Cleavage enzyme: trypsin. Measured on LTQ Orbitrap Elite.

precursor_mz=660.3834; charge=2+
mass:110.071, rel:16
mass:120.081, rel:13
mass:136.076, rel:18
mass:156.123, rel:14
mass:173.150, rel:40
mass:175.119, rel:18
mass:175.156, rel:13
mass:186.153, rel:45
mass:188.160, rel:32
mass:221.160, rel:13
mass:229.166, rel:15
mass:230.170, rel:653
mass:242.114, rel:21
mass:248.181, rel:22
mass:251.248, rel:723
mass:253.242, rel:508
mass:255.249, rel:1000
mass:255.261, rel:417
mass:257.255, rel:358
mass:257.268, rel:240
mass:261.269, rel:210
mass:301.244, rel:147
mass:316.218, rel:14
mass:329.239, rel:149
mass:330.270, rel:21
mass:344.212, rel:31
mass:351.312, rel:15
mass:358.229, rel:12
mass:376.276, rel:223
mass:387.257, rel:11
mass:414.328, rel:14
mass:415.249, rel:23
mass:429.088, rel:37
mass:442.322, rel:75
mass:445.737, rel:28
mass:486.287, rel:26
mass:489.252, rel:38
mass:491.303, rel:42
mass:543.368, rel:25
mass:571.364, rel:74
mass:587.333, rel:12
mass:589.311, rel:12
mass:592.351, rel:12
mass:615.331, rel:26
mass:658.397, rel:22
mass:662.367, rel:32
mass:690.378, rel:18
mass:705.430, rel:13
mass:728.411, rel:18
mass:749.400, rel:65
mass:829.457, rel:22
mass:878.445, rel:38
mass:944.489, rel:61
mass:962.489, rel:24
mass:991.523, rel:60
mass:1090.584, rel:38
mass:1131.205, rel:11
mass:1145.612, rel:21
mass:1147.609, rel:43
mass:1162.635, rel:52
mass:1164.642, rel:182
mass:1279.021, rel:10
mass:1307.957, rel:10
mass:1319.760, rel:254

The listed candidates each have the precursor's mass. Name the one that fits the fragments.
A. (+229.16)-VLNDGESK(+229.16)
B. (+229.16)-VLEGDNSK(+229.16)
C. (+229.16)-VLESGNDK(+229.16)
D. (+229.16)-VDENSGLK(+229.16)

Choice C ((+229.16)-VLESGNDK(+229.16)).

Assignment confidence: firm
Ion assignments: y(1) (376.276), y(2) (491.303), y(4) (662.367), y(5) (749.400), y(6) (878.445), y(7) (991.523), b(1) (329.239), b(2) (442.322), b(3) (571.364), b(4) (658.397), b(6) (829.457), b(7) (944.489), y(3)-H2O (587.333), a(1) (301.244), a(2) (414.328), a(3) (543.368), parent (1319.760), tag ion (230.170)